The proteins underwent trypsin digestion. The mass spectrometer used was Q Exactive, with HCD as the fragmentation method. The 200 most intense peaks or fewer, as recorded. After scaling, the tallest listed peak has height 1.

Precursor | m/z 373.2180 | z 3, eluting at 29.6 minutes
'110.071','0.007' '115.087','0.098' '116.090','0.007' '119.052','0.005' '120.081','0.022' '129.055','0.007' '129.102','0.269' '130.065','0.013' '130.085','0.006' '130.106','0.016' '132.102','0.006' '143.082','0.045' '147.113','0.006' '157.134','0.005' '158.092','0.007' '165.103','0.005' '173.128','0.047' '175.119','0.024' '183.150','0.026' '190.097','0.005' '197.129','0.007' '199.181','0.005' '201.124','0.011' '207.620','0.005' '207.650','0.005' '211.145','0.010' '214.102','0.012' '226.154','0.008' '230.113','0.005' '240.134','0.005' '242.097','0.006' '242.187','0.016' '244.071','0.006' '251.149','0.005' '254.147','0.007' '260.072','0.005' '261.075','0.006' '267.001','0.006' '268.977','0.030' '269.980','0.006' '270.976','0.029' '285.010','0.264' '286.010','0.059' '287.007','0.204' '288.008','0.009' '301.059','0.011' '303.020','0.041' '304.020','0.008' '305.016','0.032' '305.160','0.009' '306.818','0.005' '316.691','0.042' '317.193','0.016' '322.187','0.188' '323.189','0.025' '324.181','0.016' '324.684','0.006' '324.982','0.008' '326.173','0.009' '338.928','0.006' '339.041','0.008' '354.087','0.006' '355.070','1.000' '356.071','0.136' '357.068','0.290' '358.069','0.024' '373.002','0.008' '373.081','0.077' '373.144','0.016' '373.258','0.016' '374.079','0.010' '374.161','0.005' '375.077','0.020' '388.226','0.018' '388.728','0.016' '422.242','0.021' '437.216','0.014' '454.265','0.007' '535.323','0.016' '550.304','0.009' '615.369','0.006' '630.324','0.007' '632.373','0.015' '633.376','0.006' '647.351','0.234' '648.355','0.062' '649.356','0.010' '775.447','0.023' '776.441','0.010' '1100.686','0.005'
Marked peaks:
115.087 → a2
116.090 → a2 13C
120.081 → imm F
143.082 → b2
158.092 → y1-NH3
175.119 → y1
230.113 → b3
305.160 → y2-NH3
322.187 → y2
323.189 → y2 13C
324.181 → y5 2+
324.684 → y5 2+ 13C
326.173 → int. PLD
388.226 → y6 2+
388.728 → y6 2+ 13C
437.216 → y3
454.265 → b5-NH3
550.304 → y4
630.324 → y5-NH3
647.351 → y5
648.355 → y5 13C
649.356 → y5 13C2
775.447 → y6
Peptide call: AASLKPLDFR
Certainty: confident, 99%
Other contenders: nothing close
Modified residues: none; Calculated mass: 1116.6291 Da